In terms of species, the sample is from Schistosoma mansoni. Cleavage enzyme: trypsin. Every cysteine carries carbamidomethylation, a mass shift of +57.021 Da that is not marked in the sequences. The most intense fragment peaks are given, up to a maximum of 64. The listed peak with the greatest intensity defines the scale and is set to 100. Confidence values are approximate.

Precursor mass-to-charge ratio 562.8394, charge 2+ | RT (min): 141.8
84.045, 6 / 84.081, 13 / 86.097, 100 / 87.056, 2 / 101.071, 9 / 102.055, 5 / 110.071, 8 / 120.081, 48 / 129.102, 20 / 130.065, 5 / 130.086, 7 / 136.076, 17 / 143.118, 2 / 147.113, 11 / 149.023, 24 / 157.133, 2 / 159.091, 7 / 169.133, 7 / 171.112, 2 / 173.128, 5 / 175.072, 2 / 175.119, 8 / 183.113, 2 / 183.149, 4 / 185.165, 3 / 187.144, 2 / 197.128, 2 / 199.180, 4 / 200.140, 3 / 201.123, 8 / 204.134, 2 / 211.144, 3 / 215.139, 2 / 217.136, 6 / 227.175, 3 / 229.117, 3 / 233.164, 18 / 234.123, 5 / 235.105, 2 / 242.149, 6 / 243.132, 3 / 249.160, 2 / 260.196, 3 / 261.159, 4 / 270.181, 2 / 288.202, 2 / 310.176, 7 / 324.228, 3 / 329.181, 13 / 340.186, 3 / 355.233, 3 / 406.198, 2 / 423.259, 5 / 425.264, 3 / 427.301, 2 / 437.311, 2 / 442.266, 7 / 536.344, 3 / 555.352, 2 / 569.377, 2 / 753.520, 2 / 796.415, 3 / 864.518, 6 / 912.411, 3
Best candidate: LFSLQILYK
Chance of being right: 0.99
Elemental formula: C56H89N11O13 | Error: +0.1 ppm | Bonds covered: 5 of 8 | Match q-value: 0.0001 | Residues the ladder does not order: L1-F2, S3-Q5
Marked peaks:
- Imm-L/I, 86.097
- Imm-F, 120.081
- y1-H2O, 129.102
- a2, 233.164
- Imm-Y, 136.076
- Imm-K-NH3, 84.081
- internal SLQ, 329.181
- y1, 147.113
- Imm-Q, 101.071
- internal SL, 201.123
- y2, 310.176
- y1-NH3, 130.086
- internal SLQI, 442.266
- Imm-Q-NH3, 84.045
- y7, 864.518
- internal LQ, 242.149
- y3, 423.259
- internal SL-CO, 173.128
- b2, 261.159
- internal IL-CO, 199.180
- y4, 536.344
- internal IL, 227.175
- internal LQI, 355.233
- internal SL-H2O, 183.113